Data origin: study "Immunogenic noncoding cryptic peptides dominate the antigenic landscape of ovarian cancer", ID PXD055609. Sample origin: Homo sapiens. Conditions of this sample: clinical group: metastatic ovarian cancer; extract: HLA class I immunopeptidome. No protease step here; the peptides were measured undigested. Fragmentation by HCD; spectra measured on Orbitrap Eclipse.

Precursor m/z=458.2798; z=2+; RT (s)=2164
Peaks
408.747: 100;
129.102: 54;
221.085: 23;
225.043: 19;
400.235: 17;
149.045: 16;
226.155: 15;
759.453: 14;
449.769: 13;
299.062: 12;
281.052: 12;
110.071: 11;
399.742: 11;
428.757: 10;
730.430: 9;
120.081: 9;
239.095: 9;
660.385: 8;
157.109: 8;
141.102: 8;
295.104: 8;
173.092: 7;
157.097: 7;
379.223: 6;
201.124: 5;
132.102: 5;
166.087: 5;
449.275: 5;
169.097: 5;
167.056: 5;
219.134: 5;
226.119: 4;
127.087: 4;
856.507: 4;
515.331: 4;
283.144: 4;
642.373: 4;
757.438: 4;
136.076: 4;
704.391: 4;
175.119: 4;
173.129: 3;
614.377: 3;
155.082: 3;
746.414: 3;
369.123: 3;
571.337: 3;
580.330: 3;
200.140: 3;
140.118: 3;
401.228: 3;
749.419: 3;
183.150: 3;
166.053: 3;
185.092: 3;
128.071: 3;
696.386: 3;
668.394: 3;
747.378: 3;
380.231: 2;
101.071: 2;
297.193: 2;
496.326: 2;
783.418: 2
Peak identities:
515.331,y5
759.453,y7 +PF
380.231,y7 2+
401.228,b3 +RPF
571.337,b5 +LG
642.373,b6 +A
399.742,b7 2+ +R
614.377,a6
449.275,prec-H2O 2+
449.769,prec-NH3 2+
120.081,immonium F
First choice: RPFLGARV [highly likely]
Molecular formula: C42H70N14O9
Theoretical neutral mass: 914.5450 Da
Precursor error: +0.0 ppm
Taxon: Homo sapiens